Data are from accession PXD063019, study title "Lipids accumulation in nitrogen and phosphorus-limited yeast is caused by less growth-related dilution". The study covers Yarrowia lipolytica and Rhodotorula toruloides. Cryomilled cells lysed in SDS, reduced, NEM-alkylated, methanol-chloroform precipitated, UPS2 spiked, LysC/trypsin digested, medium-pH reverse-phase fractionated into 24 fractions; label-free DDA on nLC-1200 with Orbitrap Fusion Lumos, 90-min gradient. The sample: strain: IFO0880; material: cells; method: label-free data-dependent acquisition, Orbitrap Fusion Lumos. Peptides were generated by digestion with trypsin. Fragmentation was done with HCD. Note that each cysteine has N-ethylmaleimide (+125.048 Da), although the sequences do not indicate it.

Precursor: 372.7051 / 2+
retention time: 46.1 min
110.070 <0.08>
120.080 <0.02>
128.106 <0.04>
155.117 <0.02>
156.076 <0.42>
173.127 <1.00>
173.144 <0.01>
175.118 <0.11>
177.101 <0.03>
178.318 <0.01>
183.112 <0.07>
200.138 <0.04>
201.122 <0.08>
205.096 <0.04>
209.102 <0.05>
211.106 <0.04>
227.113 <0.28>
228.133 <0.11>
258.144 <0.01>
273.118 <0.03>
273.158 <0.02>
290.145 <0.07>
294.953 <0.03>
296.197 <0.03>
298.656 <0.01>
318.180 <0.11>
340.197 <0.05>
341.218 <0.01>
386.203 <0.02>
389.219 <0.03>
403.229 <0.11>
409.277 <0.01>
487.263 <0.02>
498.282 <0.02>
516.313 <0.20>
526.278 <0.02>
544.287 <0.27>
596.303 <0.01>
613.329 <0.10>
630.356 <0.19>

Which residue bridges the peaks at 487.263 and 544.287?
Peak-to-peak difference 57.024; matches glycine (G), residue mass 57.021.

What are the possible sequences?
SIGFIAH (prob. 98%)

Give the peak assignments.
imm. H 110.07, imm. F 120.08, y1 156.08, a2 173.13, int GF-CO 177.10, b2-H2O 183.11, b2 201.12, int GF 205.10, y2-H2O 209.10, y2 227.11, b3 258.14, int IGF 318.18, y3 340.20, int GFIA 389.22, y4 487.26, y5 544.29

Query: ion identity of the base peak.
mz=173.127; ion=a2; description=the first 2 residues (SI), charge 1+, minus CO

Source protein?
ATP citrate synthase (Rt10032_c10g4086, A0A511KI61, Rhodotorula toruloides), residues 1124 to 1130 (other genes whose proteins hold it: 3).

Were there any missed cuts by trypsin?
Missed cleavages: none.

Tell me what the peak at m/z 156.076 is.
The ion observed at m/z 156.076 is y1. It represents the last residue (H), charge 1+.